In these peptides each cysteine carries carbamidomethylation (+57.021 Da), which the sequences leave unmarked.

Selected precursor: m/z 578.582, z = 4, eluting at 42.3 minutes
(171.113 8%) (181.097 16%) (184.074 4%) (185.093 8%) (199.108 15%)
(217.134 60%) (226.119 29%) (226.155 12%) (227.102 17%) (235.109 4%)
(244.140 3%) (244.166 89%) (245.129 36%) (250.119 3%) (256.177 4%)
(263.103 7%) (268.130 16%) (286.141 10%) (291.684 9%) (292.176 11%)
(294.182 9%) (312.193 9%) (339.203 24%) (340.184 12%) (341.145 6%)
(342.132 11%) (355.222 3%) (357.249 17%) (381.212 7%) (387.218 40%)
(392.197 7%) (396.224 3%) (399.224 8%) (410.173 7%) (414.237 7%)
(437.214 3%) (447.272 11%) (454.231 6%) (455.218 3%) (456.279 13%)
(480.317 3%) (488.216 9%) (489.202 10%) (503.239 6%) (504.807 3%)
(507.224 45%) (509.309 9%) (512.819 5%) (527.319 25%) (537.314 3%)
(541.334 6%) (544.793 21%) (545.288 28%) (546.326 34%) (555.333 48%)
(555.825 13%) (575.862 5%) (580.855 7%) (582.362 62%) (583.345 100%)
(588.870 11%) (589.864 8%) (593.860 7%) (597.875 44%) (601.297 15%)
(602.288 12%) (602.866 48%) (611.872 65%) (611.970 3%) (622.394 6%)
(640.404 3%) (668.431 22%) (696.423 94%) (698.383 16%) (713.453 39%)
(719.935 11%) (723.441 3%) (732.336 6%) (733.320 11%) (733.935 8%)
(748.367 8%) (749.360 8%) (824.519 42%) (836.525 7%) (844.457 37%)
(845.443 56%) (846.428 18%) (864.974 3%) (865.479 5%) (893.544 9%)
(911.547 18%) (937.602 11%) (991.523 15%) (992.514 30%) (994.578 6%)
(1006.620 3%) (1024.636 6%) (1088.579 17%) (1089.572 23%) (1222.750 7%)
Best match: RVMPVLKSPTIPFFDPQIPK via the M+1 peak
Estimated confidence: good
Lower-ranked matches: none in contention
PTMs: none; Theoretical neutral mass: 2309.2970 Da; Cleavages seen: 14 of 19; From protein: Beta-casein (CSN2, P05814); Residues: 113-132; Organism: Homo sapiens
Assigned peaks:
| m/z | ion |
|---|---|
| 696.423 | b6 |
| 244.166 | y2 |
| 611.872 | b11^2+ |
| 582.362 | y5 |
| 217.134 | int. PF-CO |
| 555.333 | b10^2+ |
| 602.866 | b11-H2O^2+ |
| 507.224 | int. PFFD |
| 824.519 | b7 |
| 387.218 | b3 |
| 844.457 | y7 |
| 245.129 | int. PF |
| 546.326 | b10-H2O^2+ |
| 226.119 | int. PQ |
| 339.203 | int. PQI |
| 668.431 | a6 |
| 544.793 | y9^2+ |
| 911.547 | b8 |
| 357.249 | y3 |
| 1088.579 | y9 |
| 181.097 | int. PT-H2O |
| 268.130 | int. SPT-H2O |
| 199.108 | int. PT |
| 991.523 | y8 |
| 456.279 | b8^2+ |
| 226.155 | y2-H2O |
| 447.272 | b8-H2O^2+ |
| 292.176 | b5^2+ |
| 286.141 | int. SPT |
| 893.544 | b8-H2O |
| 294.182 | int. PTI-H2O |
| 488.216 | int. FDPQ |
| 312.193 | int. PTI |
| 291.684 | y5^2+ |
| 171.113 | int. PT-CO |
| 399.224 | int. SPTI |
| 733.935 | b13^2+ |
| 185.093 | int. SP |
| 392.197 | int. PFF |
| 414.237 | int. KSPT |
| 263.103 | int. FD |
| 410.173 | int. FFD |
| 732.336 | int. PFFDPQ |
| 454.231 | int. DPQI |
| 341.145 | int. DPQ |
| 622.394 | int. PVLKSP |
| 865.479 | b15^2+ isotope |
| 256.177 | b2 |
| 235.109 | int. FD-CO |
| 504.807 | b9^2+ |
| 864.974 | b15^2+ |

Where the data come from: Species of origin: Homo sapiens. Experimental condition: material: breast milk. Method used for fragmentation: HCD.